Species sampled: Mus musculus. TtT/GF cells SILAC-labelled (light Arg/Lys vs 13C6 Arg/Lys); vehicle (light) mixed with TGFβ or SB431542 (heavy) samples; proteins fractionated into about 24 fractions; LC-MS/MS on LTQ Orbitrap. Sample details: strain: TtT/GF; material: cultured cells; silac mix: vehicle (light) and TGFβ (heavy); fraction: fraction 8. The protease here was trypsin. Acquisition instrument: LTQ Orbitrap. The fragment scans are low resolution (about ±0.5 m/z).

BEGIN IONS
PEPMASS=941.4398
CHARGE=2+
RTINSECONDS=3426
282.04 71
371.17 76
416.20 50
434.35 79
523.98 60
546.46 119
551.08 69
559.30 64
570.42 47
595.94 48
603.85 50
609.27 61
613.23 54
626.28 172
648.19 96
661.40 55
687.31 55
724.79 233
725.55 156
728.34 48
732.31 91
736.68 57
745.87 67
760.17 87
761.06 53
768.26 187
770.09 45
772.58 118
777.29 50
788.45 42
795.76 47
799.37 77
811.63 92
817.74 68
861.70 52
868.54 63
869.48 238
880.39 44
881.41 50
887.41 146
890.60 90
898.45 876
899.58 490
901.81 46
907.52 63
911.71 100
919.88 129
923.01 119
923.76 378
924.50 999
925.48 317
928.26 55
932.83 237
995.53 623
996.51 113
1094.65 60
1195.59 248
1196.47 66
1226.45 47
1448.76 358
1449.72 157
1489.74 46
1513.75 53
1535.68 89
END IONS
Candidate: C(+57.02)WSPGVTVAPEM(+15.99)C(+57.02)PIR(+6.02) (95%)
Modified residues: carbamidomethylation on C1, oxidation on M12, carbamidomethylation on C13 and a heavy SILAC label on R16
Monoisotopic mass: 1880.8679 Da
Error: -1.5 ppm
Matched intensity: 44%
Bond coverage: 8 of 15
Protein: Fibrillin-1 (Fbn1, Q61554)
Fragment annotation:
- b3-H2O+, 416.20
- y11++, 648.19
- b6+, 687.31
- y13++, 724.79
- b7+, 788.45
- y15++, 861.70
- b8-H2O+, 869.48
- b8+, 887.41
- y7-NH3+, 907.52
- y7+, 924.50
- y7+ iso1, 925.48
- y8+, 995.53
- y8+ iso1, 996.51
- y9+, 1094.65
- y10+, 1195.59
- y10+ iso1, 1196.47
- y13+, 1448.76
- y13+ iso1, 1449.72
- y14+, 1535.68